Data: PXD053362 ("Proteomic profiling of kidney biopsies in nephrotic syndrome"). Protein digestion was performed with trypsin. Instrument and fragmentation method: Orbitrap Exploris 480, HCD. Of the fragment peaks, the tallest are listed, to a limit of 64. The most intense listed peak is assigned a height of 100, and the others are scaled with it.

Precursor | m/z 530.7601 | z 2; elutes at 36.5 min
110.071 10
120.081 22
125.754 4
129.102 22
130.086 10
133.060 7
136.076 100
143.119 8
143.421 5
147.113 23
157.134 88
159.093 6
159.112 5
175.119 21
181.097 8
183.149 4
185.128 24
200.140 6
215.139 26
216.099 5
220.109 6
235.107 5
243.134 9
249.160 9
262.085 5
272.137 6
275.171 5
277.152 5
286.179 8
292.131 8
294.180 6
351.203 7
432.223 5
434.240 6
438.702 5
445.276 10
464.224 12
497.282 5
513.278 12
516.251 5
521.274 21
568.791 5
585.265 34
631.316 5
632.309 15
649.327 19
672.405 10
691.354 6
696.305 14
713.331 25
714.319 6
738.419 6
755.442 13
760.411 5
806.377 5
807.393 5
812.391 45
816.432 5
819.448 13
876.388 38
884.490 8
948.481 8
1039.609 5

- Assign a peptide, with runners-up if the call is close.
  - ALYQSM(ox)GFK: 0.99

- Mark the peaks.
  147.113 is y1 | 294.180 is y2 | 351.203 is y3 | 585.265 is y5 | 713.331 is y6 | 876.388 is y7 | 438.702 is y7^2 | 185.128 is b2 | 129.102 is y1-18 | 130.086 is y1-17 | 277.152 is y2-17 | 434.240 is y4-64 | 521.274 is y5-64 | 649.327 is y6-64 | 696.305 is y6-17 | 812.391 is y7-64 | 157.134 is a2 | 216.099 is int QS | 292.131 is int YQ | 120.081 is immonium F | 136.076 is immonium Y

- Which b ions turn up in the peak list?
  b2.

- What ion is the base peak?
  m/z 136.076 corresponds to immonium Y, i.e. the immonium ion of tyrosine.

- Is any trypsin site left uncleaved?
  There are none.

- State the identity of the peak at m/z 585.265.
  Peak m/z 585.265 -> y5: the last 5 residues (SMGFK), charge 1+.